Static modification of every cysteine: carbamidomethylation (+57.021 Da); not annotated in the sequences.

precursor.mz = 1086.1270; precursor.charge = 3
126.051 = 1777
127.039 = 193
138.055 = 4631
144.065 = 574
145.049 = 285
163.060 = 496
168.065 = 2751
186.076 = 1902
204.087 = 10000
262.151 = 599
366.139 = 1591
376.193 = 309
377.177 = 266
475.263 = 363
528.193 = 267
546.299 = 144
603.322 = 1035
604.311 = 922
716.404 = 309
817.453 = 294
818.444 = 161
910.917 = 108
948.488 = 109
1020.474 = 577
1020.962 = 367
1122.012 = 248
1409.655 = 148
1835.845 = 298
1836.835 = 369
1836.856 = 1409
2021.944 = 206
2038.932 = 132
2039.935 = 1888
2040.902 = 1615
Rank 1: no confident match

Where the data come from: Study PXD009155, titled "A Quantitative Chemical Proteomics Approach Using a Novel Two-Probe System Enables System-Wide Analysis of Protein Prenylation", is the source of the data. Species in the dataset: Homo sapiens and Mus musculus. Proteins were cut into peptides with trypsin. Mass spectrometer: Q Exactive.